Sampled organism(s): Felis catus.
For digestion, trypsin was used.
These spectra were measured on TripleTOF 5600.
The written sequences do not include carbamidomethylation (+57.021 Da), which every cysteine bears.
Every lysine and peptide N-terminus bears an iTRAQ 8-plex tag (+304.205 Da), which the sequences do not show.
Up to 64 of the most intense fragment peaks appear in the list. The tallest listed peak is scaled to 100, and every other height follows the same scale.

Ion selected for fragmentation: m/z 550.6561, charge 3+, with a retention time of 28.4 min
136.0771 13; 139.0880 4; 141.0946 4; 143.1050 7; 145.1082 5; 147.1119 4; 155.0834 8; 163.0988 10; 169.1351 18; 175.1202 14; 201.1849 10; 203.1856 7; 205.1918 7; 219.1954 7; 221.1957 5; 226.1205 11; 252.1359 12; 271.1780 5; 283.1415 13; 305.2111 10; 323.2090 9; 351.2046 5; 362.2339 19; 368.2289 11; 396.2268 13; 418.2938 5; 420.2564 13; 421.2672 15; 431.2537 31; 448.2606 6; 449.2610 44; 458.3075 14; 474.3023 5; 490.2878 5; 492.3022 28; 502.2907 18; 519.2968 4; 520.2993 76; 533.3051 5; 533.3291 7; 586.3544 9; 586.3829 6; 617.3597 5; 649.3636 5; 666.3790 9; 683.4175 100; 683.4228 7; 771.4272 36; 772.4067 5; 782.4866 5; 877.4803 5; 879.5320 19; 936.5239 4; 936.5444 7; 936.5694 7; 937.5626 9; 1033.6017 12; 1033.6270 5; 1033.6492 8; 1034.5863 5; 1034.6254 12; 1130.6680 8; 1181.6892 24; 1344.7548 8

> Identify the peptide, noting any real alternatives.
GSAPPGPVPQGLIR
How sure: 99%

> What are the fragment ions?
683.4175 -> y(6); 520.2993 -> b(3); 449.2610 -> b(2); 771.4272 -> b(6); 431.2537 -> b(2)-H2O; 492.3022 -> a(3); 362.2339 -> b(1); 879.5320 -> y(8); 502.2907 -> b(3)-H2O; 421.2672 -> a(2); 458.3075 -> y(4); 175.1202 -> y(1); 283.1415 -> int PQG; 252.1359 -> int PPG; 305.2111 -> tag ion; 1130.6680 -> y(11); 1344.7548 -> b(12)-H2O; 936.5694 -> y(9); 782.4866 -> y(7); 1033.6270 -> y(10); 351.2046 -> int PGPV; 617.3597 -> b(4); 271.1780 -> y(2)-NH3

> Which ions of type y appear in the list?
y1, y4, y6, y7, y8, y9, y10 and y11.